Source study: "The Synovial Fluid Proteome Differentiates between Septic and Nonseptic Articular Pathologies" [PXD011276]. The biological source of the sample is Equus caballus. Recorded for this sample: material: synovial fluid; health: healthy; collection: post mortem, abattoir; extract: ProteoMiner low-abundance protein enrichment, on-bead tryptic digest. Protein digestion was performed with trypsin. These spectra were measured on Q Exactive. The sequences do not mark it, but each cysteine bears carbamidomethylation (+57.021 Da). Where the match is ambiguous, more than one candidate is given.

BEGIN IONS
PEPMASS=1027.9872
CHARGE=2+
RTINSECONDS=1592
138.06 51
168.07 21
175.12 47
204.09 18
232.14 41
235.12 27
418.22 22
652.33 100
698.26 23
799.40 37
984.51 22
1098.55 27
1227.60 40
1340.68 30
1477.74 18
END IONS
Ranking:
* QCTSTHLENGKFPHWGR (confidence 75%)
Precursor neutral mass: 2053.960 Da
Peak labels: 175.12 -> y1, 232.14 -> y2, 418.22 -> y3, 652.33 -> y5, 799.40 -> y6, 984.51 -> y8, 1098.55 -> y9, 1227.60 -> y10, 1340.68 -> y11, 1477.74 -> y12, 698.26 -> b6-NH3, 235.12 -> int PH